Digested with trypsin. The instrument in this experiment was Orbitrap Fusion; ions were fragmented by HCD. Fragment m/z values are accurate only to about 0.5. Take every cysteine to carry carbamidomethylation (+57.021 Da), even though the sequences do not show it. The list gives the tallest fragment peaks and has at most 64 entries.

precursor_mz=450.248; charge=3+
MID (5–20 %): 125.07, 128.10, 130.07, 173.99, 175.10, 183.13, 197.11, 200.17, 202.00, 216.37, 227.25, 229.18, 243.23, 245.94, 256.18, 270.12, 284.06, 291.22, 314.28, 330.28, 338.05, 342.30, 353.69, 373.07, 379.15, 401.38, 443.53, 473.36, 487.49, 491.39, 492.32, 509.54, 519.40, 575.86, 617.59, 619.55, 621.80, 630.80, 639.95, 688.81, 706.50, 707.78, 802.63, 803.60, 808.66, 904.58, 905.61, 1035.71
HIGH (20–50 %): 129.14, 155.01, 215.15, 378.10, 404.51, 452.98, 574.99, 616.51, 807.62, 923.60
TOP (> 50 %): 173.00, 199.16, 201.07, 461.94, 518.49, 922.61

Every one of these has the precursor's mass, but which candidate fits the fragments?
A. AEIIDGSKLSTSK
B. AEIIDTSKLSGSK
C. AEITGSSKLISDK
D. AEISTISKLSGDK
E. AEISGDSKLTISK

Answer: B
A count of matched b and y ions gives 9 for A, 16 for B, 7 for C, 7 for D and 7 for E.

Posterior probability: 0.99
Assignments: 129.14 y1-18, 173.00 a2, 183.13 b2-18, 201.07 b2, 270.12 y8(3+), 291.22 y3, 314.28 b3, 353.69 y7(2+), 378.10 y4, 379.15 y4 M+1, 404.51 y8(2+), 452.98 y9-18(2+), 461.94 y9(2+), 473.36 y5-18, 491.39 y5, 492.32 y5 M+1, 509.54 y10-18(2+), 518.49 y10(2+), 574.99 y11(2+), 619.55 y6, 706.50 y7, 807.62 y8, 808.66 y8 M+1, 904.58 y9-18, 905.61 y9-18 M+1, 922.61 y9, 923.60 y9 M+1, 1035.71 y10